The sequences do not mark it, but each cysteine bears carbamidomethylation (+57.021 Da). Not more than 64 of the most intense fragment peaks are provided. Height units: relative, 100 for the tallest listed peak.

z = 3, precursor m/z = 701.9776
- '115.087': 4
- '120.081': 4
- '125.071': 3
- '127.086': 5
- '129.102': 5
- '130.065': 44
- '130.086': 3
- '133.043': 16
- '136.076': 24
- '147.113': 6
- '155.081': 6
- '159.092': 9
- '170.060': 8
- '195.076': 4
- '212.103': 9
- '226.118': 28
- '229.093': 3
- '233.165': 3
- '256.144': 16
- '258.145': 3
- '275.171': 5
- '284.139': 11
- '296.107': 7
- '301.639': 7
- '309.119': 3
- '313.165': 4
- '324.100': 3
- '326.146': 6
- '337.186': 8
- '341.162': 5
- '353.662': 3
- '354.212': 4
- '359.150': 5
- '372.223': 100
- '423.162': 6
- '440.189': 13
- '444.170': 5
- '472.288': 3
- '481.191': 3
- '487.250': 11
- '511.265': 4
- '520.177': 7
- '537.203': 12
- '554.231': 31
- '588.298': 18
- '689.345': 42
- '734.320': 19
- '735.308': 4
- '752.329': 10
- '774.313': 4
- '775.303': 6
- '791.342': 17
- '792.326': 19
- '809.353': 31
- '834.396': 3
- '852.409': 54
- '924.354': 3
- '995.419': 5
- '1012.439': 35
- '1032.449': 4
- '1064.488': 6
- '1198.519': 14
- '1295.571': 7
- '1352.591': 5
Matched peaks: {"147.11": "y1", "275.17": "y2", "372.22": "y3", "487.25": "y4", "588.30": "y5", "689.35": "y6", "852.41": "y7", "1012.44": "y8", "1198.52": "y9", "1295.57": "y10", "1352.59": "y11", "212.10": "b2", "326.15": "b3", "440.19": "b4", "554.23": "b5", "752.33": "b7", "809.35": "b8", "129.10": "y1-H2O", "130.09": "y1-NH3", "258.15": "y2-NH3", "354.21": "y3-H2O", "834.40": "y7-H2O", "995.42": "y8-NH3", "195.08": "b2-NH3", "309.12": "b3-NH3", "423.16": "b4-NH3", "537.20": "b5-NH3", "734.32": "b7-H2O", "735.31": "b7-NH3", "791.34": "b8-H2O", "792.33": "b8-NH3", "127.09": "int. GP-CO", "155.08": "int. GP", "226.12": "int. PQ", "229.09": "int. NN", "256.14": "int. PW-CO", "284.14": "int. PW", "296.11": "int. CY-CO", "324.10": "int. CY", "341.16": "int. GPW", "444.17": "int. PWC", "481.19": "int. YTTD", "133.04": "C(cam) immonium", "136.08": "Y immonium", "159.09": "W immonium"}
Suggested sequence: NPNNNPTGPWCYTTDPQK
Chance of being right: 0.99
Other contenders: none close
Modifications: only the fixed ones
Calculated monoisotopic mass: 2102.9116 Da
Share of listed intensity explained: 83%
Order taken from the database: N1-P2, P6-T7

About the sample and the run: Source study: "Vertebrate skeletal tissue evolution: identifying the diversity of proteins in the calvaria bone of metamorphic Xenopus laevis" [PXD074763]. Origin (species): Xenopus laevis. Conditions of this sample: material: calvaria bone (frontoparietal); time: stage NF60 (metamorphic tadpole). Enzyme used for proteolysis: trypsin. The instrument was Q Exactive HF-X. Note that fragments of known charge are reported as if singly charged.